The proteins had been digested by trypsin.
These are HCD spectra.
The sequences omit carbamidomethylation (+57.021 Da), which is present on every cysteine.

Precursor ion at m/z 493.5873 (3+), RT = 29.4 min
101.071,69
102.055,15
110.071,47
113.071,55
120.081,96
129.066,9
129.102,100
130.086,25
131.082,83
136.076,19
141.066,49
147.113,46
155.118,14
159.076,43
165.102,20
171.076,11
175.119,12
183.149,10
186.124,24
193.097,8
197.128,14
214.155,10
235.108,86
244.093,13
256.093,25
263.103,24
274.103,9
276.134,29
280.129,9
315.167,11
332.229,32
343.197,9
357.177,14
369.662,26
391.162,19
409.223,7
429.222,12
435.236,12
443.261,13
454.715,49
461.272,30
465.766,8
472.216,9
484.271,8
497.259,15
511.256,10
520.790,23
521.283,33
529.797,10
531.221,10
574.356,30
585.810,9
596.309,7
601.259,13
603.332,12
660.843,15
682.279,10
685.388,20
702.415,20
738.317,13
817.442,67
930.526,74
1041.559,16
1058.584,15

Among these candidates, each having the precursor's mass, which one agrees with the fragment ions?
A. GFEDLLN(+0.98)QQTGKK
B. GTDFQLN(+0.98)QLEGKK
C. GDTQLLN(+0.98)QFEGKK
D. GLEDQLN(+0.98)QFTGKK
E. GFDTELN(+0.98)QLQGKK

B fits best. Count the b and y ions that match: 2 for A, 15 for B, 5 for C, 2 for D and 4 for E.

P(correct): 0.99
Peaks accounted for: 101.071 imm(Q), 102.055 imm(E), 120.081 imm(F), 129.102 y1-H2O+, 130.086 y1-NH3+, 131.082 a2+, 141.066 b2-H2O+, 147.113 y1+, 159.076 b2+, 186.124 internal GK, 235.108 internal DF-CO, 244.093 internal N(+0.98)Q, 256.093 b3-H2O+, 263.103 internal DF, 274.103 b3+, 276.134 internal FQ, 315.167 internal EGK, 332.229 y3+, 343.197 y6-NH3++, 357.177 internal QLN(+0.98), 391.162 internal DFQ, 409.223 y7++, 443.261 y4-H2O+, 461.272 y4+, 465.766 y8++, 520.790 y9-H2O++, 521.283 y9-NH3++, 529.797 y9++, 531.221 b5-H2O+, 574.356 y5+, 603.332 y10++, 660.843 y11++, 685.388 y6-NH3+, 702.415 y6+, 817.442 y7+, 930.526 y8+, 1041.559 y9-NH3+, 1058.584 y9+